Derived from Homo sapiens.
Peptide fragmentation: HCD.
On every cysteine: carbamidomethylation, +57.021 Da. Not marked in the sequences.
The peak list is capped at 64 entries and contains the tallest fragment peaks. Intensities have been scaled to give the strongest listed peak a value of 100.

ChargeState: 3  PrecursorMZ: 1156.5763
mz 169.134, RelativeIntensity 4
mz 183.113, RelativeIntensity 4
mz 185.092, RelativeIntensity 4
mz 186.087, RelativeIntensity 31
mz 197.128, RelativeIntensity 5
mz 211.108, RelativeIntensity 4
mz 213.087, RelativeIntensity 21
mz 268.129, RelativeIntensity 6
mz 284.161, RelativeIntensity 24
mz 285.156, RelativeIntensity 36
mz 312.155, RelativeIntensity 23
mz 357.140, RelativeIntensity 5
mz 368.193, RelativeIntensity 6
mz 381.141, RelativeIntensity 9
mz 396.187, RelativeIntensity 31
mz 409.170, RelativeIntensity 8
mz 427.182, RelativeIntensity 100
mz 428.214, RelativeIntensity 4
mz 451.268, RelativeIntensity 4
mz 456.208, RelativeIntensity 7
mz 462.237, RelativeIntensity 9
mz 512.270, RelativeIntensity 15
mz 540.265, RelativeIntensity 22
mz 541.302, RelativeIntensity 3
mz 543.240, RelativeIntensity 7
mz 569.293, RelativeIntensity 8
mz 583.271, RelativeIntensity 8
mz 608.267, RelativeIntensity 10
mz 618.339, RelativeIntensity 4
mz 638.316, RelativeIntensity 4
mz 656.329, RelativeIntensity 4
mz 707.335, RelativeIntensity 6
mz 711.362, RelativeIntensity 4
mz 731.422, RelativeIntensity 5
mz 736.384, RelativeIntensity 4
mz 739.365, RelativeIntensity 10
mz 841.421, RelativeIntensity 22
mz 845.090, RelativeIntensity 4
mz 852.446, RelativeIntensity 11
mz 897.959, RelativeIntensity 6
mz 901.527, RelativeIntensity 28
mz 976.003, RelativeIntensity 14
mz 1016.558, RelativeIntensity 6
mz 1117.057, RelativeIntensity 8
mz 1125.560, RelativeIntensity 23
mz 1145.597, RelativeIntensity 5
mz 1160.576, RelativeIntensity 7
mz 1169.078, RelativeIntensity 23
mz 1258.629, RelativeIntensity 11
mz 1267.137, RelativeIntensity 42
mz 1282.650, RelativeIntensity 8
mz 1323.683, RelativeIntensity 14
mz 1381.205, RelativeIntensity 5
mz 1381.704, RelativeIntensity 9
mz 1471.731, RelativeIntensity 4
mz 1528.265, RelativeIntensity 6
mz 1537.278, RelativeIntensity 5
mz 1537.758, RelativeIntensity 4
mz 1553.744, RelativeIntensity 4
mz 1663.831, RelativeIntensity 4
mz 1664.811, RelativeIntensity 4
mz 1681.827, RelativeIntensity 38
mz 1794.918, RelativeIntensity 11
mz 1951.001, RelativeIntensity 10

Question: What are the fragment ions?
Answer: int(PV-28) (169.134), a2 (183.113), int(SP) (185.092), int(GQ) (186.087), int(PV) (197.128), b2 (211.108), int(PD) (213.087), b3 (268.129), int(PVS) (284.161), int(VGQ) (285.156), int(PDV) (312.155), int(PSDG) (357.140), a4 (368.193), b4 (396.187), int(PDVD) (427.182), y8^2 (451.268), int(PSDGV) (456.208), y4 (462.237), int(PDVDL) (540.265), int(PSDGVL) (569.293), int(PVSPSD) (583.271), b6 (608.267), y5 (618.339), b7 (707.335), y6 (731.422), y15^2 (841.421), y16^2 (897.959), y8 (901.527), y18^2 (976.003), y9 (1016.558), y21-17^2 (1117.057), y21^2 (1125.560), y10 (1145.597), y22^2 (1169.078), y24-17^2 (1258.629), y24^2 (1267.137), y11 (1282.650), y25^2 (1323.683), y26^2 (1381.205), y26^2 13C (1381.704), y29-17^2 (1528.265), y15-18 (1663.831), y15-17 (1664.811), y15 (1681.827), y16 (1794.918), y18 (1951.001)

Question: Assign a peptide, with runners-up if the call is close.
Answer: [-17.0265]-QVGQPDVDLPVSPSDGVLPNSTHEDGILRPSMK, near certain

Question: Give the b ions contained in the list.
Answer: b2, b3, b4, b6 and b7.

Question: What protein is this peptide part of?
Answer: Tight junction protein 1 (TJP1, Q07157), residues 391 to 423.

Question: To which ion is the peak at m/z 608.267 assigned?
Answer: You are looking at b6 at m/z 608.267, which corresponds to the first 6 residues (QVGQPD), charge 1+.